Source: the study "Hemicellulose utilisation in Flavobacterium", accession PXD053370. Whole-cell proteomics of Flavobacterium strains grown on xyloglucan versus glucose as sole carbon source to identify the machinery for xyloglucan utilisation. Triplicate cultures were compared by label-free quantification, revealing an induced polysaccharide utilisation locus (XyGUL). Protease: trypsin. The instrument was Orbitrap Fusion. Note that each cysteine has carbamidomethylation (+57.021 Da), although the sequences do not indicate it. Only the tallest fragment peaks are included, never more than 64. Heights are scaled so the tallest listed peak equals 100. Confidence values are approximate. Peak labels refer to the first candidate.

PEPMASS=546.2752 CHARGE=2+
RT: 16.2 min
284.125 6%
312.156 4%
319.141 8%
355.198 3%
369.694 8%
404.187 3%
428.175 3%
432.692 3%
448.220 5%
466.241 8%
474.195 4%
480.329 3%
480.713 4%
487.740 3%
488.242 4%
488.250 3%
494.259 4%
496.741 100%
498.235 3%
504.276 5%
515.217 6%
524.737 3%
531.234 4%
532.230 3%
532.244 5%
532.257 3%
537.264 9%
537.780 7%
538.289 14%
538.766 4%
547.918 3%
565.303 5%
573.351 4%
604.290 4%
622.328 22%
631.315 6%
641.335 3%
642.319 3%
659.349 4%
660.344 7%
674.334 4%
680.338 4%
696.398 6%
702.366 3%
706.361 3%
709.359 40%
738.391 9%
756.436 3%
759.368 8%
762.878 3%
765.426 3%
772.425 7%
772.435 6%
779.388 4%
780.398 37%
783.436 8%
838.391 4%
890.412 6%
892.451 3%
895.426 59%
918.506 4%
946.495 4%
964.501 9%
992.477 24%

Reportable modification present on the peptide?
No modification to report.

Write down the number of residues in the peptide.
Residue count: 10.

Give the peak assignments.
466.241 y3 +YQR, 565.303 y4 +V, 622.328 y5 +G, 709.359 y6 +S, 780.398 y7 +A, 895.426 y8 +D, 448.220 y8^2, 992.477 y9 +P, 496.741 y9^2, 312.156 b3 +VPD, 487.740 y9-H2O^2, 537.264 parent-H2O^2, 284.125 internal PDA, 428.175 internal PDASG

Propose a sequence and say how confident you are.
VPDASGVYQR
Confidence: 0.99
Also possible: none in contention

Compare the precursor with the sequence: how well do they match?
That is an error of -4.5 ppm, since the calculated m/z is 546.2776.

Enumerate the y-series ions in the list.
y3, y4, y5, y6, y7, y8 and y9.

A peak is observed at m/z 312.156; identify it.
The ion at m/z 312.156 is b3, corresponding to the first 3 residues (VPD), charge 1+.